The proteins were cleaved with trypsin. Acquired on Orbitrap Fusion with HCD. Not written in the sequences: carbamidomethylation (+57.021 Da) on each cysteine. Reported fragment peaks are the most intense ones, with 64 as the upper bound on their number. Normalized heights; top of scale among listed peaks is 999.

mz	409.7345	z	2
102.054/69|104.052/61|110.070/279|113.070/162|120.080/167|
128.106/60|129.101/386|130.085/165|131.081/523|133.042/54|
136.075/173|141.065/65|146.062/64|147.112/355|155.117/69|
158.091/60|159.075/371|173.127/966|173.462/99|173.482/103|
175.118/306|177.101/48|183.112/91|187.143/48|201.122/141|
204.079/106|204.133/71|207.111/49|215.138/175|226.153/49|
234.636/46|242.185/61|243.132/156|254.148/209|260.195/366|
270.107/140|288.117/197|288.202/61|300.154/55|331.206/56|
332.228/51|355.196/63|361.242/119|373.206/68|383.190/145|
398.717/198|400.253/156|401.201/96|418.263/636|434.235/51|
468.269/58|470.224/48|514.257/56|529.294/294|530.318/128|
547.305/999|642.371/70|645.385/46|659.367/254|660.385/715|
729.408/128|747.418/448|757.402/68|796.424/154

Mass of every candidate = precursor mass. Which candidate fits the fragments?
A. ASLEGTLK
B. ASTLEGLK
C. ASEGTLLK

Candidate A, ASLEGTLK.

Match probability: 0.99
Annotated peaks: 102.054 -> E immonium, 129.101 -> y1-H2O, 130.085 -> y1-NH3, 131.081 -> a2, 141.065 -> b2-H2O, 147.112 -> y1, 159.075 -> b2, 187.143 -> int(TL-CO), 201.122 -> y4-NH3²⁺, 215.138 -> int(TL), 242.185 -> y2-H2O, 243.132 -> int(LE), 254.148 -> b3-H2O, 260.195 -> y2, 270.107 -> int(EGT-H2O), 288.117 -> int(EGT), 300.154 -> int(LEG), 361.242 -> y3, 373.206 -> a4, 383.190 -> b4-H2O, 400.253 -> y4-H2O, 401.201 -> b4, 418.263 -> y4, 529.294 -> y5-H2O, 547.305 -> y5, 642.371 -> y6-H2O, 660.385 -> y6, 729.408 -> y7-H2O, 747.418 -> y7